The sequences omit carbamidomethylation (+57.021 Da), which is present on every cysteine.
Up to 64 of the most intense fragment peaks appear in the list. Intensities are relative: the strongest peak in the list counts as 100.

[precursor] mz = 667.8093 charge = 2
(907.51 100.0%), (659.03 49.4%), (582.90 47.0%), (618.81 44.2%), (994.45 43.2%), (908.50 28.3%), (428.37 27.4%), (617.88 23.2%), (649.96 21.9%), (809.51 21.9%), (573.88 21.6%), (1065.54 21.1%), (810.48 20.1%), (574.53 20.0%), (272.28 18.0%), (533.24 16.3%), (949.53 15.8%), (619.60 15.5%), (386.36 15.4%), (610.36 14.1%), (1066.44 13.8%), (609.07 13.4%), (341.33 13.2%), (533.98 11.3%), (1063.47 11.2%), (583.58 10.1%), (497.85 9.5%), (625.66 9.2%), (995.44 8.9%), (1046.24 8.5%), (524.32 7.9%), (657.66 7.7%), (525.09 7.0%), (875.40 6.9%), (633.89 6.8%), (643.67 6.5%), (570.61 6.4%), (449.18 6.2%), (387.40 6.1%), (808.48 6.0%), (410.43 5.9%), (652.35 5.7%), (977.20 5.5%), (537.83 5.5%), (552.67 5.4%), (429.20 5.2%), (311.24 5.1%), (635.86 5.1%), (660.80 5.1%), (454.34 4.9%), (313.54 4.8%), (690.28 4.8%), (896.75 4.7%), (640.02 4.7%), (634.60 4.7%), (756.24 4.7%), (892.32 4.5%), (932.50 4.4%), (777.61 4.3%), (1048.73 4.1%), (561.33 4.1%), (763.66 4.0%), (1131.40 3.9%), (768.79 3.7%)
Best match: AVVASPS[Phospho]QENPR (99%)
Chemical formula: C52H88N17O22P
Monoisotopic mass: 1333.6027 Da
Explained intensity: 64%
Backbone bonds with an ion: 6 of 11
Organism: Arabidopsis thaliana
Measured neutral mass: 1333.604 Da
Residues whose order the peaks leave open: A1-V2, P6-E9, P11-R12
Interpreted peaks:
272.28	y2
341.33	b4
386.36	y3
410.43	b5-H2O
428.37	b5
429.20	b5 13C
454.34	y7^2
497.85	y8^2
533.24	y9^2
573.88	y10-H2O^2
582.90	y10^2
583.58	y11-H3PO4^2
618.81	precursor-H3PO4^2
659.03	precursor-H2O^2
809.51	y7-H3PO4
907.51	y7
908.50	y7 13C
932.50	b9-NH3
949.53	b9
994.45	y8
995.44	y8 13C
1063.47	b10
1065.54	y9
1066.44	y9 13C

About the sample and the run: Species: Arabidopsis thaliana. Experimental condition: strain: Columbia-0; genotype: wild type; time: 10 d growth, 5 min treatment; medium: modified Murashige and Skoog liquid medium with 1% sucrose; extract: soluble fraction, phosphopeptides enriched by TiO2; fraction: SCX fraction 5. Analysis was carried out on LTQ Orbitrap. Fragment m/z values are accurate only to about 0.5.